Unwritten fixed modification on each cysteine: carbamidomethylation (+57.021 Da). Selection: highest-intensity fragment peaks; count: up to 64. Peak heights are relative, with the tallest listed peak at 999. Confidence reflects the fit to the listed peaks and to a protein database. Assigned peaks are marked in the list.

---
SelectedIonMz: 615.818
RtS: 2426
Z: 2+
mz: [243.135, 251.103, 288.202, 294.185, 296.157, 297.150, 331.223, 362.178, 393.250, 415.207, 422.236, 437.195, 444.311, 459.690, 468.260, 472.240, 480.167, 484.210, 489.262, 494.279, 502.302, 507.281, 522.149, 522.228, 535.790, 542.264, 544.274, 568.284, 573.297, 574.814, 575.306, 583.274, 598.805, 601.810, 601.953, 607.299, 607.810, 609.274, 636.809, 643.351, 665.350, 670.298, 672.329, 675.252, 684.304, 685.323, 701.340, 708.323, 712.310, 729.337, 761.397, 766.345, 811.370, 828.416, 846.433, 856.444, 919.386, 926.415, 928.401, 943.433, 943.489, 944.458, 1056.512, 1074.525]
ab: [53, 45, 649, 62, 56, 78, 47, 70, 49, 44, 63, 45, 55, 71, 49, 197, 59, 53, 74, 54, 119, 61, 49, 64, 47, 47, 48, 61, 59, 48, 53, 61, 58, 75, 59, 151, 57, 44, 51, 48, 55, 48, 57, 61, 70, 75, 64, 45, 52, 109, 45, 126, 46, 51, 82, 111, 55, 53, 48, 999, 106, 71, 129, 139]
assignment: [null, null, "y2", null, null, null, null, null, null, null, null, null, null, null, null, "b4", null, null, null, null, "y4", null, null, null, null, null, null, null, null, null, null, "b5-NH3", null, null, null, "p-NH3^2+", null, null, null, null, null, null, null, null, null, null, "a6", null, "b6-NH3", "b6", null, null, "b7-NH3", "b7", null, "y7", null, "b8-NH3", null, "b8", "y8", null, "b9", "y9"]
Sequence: RMSPQEVDLR
P(correct): 99%
Molecular formula: C50H87N17O17S | Calculated mass: 1229.6187 Da | Backbone bonds with an ion: 8 of 9 | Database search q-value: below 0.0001 | Species: Schizosaccharomyces pombe

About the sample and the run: This one is from Schizosaccharomyces pombe 927. Recorded for this sample: material: mitochondria; extract: anti-cMyc immunoprecipitate. Protease used: trypsin. The mass spectrometer used for acquisition was timsTOF Pro.